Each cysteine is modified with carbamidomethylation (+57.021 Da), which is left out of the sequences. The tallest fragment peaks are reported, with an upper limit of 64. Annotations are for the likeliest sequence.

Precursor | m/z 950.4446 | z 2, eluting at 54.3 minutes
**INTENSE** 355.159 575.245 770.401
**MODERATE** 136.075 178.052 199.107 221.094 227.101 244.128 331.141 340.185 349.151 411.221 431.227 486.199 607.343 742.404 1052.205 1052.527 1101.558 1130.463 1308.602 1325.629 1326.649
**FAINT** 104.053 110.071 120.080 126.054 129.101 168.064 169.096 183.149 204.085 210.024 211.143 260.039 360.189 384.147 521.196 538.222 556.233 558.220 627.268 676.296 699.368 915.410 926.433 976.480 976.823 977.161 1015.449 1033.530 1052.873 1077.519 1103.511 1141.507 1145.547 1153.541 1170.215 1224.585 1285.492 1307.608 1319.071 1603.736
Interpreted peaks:
  221.09 y2
  349.15 y3
  575.25 y5
  676.30 y6
  1130.46 y11
  169.10 b2
  411.22 b4
  607.34 b6
  770.40 b7
  1153.54 b11
  1224.59 b12
  1325.63 b13
  331.14 y3-H2O
  558.22 y5-NH3
  1307.61 b13-H2O
  1308.60 b13-NH3
  742.40 a7
  183.15 internal PL-CO
  199.11 internal TP
  211.14 internal PL
  227.10 internal EP
  340.19 internal PLE
  355.16 internal PEQ
  360.19 internal PVY
  384.15 internal PGDN
  486.20 internal PEQM
  556.23 internal PGDNAT
  699.37 internal PLEPVY
  104.05 immonium M
  136.08 immonium Y
Possible peptides:
1. APLEPVYPGDNATPEQMA | 99%
Mods: none
Error: +1.4 ppm
Matched intensity: 68%
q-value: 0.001
Source protein: Pancreatic polypeptide prohormone (PPY, P01298)
Residues: 30-47
Taxon: Homo sapiens
Measured neutral mass: 1898.875 Da
Stretches of unproven order: A1-P2, L3-E4, P5-V6, P8-N11, P14-E15, M17-A18

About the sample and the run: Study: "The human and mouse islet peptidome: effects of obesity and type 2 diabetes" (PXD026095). Organisms in this study: Homo sapiens and Mus musculus. Was there a digestion step? No, the peptides were measured without protease treatment. Data were collected on Q Exactive.